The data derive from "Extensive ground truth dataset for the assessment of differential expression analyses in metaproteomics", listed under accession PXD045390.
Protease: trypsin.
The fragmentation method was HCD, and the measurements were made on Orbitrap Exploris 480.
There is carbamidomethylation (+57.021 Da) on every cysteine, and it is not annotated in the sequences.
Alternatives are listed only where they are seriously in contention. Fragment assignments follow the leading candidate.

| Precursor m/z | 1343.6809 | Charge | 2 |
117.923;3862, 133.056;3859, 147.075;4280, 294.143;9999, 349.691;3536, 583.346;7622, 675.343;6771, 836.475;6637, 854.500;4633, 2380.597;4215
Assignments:
147.075,y1 +Q
294.143,y2 +F
675.343,y6
583.346,b6
854.500,b9 +LGT
836.475,b9-H2O
Rank 1: VIAALDLGTVQLEGSDSLDNPNAVFQ, toss-up, 60%
Neutral mass: 2685.347 Da